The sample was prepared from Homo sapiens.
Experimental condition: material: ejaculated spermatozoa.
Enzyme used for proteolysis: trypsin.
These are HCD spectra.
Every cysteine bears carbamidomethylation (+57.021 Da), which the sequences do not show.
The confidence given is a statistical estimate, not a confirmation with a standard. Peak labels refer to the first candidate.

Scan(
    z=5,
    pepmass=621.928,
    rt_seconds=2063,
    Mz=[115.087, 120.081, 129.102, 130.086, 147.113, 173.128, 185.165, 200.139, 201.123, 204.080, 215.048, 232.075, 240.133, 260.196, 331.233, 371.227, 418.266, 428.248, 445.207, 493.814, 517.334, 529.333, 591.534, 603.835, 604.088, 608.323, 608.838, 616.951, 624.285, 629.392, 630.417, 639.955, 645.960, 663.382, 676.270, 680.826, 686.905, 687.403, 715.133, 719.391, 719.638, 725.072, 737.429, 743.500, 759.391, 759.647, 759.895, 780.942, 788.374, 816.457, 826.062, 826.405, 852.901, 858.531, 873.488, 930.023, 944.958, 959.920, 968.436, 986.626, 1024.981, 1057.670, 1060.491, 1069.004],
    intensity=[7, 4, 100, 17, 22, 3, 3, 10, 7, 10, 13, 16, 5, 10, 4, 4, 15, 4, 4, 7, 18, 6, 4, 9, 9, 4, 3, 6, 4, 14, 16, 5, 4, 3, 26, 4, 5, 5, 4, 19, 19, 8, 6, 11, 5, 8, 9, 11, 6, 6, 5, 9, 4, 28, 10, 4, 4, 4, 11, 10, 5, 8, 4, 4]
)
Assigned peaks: {"147.11": "y1", "260.20": "y2", "331.23": "y3", "418.27": "y4", "517.33": "y5", "630.42": "y6", "743.50": "y7", "858.53": "y8", "986.63": "y9", "493.81": "y9(2+)", "1057.67": "y10", "529.33": "y10(2+)", "629.39": "y12(2+)", "686.91": "y13(2+)", "737.43": "y14(2+)", "780.94": "y15(2+)", "816.46": "y16(2+)", "873.49": "y17(2+)", "930.02": "y18(2+)", "725.07": "y21(3+)", "232.08": "b2", "676.27": "b6", "624.29": "b11(2+)", "680.83": "b12(2+)", "616.95": "b17(3+)", "968.44": "b18(2+)", "645.96": "b18(3+)", "1024.98": "b19(2+)", "1060.49": "b20(2+)", "788.37": "b22(3+)", "826.06": "b23(3+)", "129.10": "y1-H2O", "130.09": "y1-NH3", "201.12": "y4-NH3(2+)", "959.92": "b18-NH3(2+)", "204.08": "a2", "200.14": "int AK", "371.23": "int EKI", "428.25": "int GEKI", "687.40": "y13(2+) M+1"}
Shortlist:
1. ACSNKDEKGEKINASTDSLAKDLIVSALK (very high)
Cleavages seen: 21 of 28
Species: Homo sapiens
Order not shown by the fragments: A1-C2, S3-D6, E7-K8, G9-K11